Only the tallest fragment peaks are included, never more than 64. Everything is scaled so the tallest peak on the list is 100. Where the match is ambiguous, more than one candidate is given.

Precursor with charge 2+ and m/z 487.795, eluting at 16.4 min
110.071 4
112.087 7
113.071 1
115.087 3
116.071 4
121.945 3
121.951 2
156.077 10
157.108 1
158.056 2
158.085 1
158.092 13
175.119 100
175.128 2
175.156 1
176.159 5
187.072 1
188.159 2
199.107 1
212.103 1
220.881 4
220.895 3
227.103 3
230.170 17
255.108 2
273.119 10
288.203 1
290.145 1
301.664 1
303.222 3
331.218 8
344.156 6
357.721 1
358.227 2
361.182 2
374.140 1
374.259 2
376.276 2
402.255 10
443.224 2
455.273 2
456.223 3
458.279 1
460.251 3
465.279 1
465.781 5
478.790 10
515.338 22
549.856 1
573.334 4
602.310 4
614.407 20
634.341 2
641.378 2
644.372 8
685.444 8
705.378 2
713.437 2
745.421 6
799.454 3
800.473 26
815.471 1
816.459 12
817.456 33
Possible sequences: {"[TMT6plex]-TAIVADR": "firm"}
Formula: C39[13C]4H76N11[15N]O13; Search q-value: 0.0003; Neutral mass: 973.575 Da
Annotated peaks:
175.119	y1
800.473	b6
515.338	b3
614.407	b4
230.170	cleaved tag
158.092	y1-NH3
478.790	p-H2O²⁺
402.255	b2
273.119	y2-NH3
644.372	y6
685.444	b5
331.218	b1
112.087	imm R-NH3
344.156	y3-NH3
573.334	y5
303.222	a1
460.251	y4
361.182	y3
374.259	a2
443.224	y4-NH3
290.145	y2
157.108	y1-H2O
187.072	int AD

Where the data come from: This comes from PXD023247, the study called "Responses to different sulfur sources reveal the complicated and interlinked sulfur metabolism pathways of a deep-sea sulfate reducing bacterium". Species sampled: Oceanidesulfovibrio marinus. Sample details: run type: fraction series; strain: CS1; material: cells. Digestion: trypsin. Peptides were fragmented with HCD and the spectra were recorded on Q Exactive Plus.